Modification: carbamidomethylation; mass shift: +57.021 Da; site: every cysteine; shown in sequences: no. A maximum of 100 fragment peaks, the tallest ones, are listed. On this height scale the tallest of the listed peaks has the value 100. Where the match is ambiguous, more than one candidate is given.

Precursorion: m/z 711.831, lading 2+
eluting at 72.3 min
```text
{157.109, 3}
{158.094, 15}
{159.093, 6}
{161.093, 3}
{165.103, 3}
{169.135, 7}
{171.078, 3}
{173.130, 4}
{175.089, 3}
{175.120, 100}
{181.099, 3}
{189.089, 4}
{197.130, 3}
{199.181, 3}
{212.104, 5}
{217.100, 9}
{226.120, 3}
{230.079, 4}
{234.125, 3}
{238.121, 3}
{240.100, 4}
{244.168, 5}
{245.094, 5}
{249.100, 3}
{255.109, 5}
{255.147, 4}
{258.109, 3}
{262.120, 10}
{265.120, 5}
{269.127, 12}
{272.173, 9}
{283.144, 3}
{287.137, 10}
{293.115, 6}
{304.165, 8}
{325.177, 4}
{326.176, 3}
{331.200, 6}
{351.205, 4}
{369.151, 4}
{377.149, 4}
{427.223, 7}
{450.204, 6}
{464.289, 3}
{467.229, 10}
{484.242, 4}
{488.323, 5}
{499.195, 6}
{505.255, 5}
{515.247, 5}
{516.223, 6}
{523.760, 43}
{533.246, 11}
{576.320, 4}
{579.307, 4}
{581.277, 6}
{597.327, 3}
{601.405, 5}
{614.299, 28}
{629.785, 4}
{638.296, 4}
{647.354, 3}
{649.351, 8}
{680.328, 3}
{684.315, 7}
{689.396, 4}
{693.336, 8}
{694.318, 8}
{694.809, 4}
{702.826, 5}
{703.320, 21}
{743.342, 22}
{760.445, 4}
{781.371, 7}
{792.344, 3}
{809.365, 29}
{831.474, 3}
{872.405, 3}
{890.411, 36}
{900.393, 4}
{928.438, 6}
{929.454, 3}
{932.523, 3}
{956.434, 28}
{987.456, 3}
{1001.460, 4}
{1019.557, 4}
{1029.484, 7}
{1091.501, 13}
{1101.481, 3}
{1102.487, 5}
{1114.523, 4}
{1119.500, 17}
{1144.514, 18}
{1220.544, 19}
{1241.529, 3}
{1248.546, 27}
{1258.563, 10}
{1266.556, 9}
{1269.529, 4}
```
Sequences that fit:
1. FNDRFEFYER (confident)
Modified residues: none
Calculated monoisotopic mass: 1421.6364 Da
Cleavages seen: 9 of 9
Annotated peaks: y1 (175.120), y7++ (523.760), y6 (890.411), b6 (809.365), b7 (956.434), y4 (614.299), b9 (1248.546), y5 (743.342), prec-NH3++ (703.320), a9 (1220.544), y8-NH3 (1144.514), b8 (1119.500), y1-NH3 (158.094), a8 (1091.501), b4 (533.246), y9-NH3 (1258.563), y2-NH3 (287.137), y3 (467.229), b2 (262.120), y2 (304.165), a6 (781.371), y7-NH3 (1029.484), y3-NH3 (450.204), a7 (928.438), y8++ (581.277), int(YE) (293.115), b4-NH3 (516.223), y7-NH3++ (515.247), prec-H2O++ (702.826), int(YE-CO) (265.120), b2-NH3 (245.094), a4 (505.255), b3 (377.149), y9-NH3++ (629.785), y9++ (638.296), int(ND) (230.079), a2 (234.125), y6-H2O (872.405), b8-H2O (1101.481), b6-NH3 (792.344), y1-H2O (157.109)

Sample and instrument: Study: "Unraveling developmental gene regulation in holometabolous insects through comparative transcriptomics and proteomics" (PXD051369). Species of origin: Bombyx mori. Conditions of this sample: material: whole animal; time: egg, freshly laid (white); stage: egg. Digestion enzyme: trypsin. Instrument used: Orbitrap Exploris 480. Fragmentation used: HCD.